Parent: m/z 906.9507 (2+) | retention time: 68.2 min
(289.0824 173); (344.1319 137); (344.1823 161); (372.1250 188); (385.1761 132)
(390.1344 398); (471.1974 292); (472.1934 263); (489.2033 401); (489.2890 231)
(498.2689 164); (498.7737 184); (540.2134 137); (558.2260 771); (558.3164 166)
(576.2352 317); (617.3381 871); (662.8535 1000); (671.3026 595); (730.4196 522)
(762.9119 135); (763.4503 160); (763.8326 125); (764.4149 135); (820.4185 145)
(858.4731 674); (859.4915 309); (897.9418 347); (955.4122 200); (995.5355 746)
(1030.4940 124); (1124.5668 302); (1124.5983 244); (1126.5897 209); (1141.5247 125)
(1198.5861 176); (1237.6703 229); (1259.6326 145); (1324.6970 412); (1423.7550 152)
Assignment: [Acetyl]-MDTVSLEHQIQSVQR
P(correct): 99%
Modifications: acetylation on the N-terminus | Backbone bonds with an ion: 10 of 14 | Observed mass: 1811.887 Da
Identified fragments: 617.3381 -> y5, 730.4196 -> y6 +I, 858.4731 -> y7 +Q, 995.5355 -> y8 +H, 498.2689 -> y8(2+), 1124.5668 -> y9 +E, 1237.6703 -> y10 +L, 1324.6970 -> y11 +S, 662.8535 -> y11(2+), 1423.7550 -> y12 +V, 762.9119 -> y13(2+) +T, 820.4185 -> y14(2+) +D, 289.0824 -> b2 +[Acetyl]-MD, 390.1344 -> b3 +T, 489.2033 -> b4 +V, 576.2352 -> b5 +S, 955.4122 -> b8 +LEH, 372.1250 -> b3-H2O, 471.1974 -> b4-H2O, 558.2260 -> b5-H2O, 671.3026 -> b6-H2O, 897.9418 -> p-H2O(2+), 498.7737 -> y8(2+) iso1

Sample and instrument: The sample was obtained from Homo sapiens. Recorded for this sample: material: cerebral cortex; clinical group: Alzheimer disease; extract: sarkosyl-insoluble fraction. Proteolytic enzyme: trypsin. Data were collected on timsTOF Pro.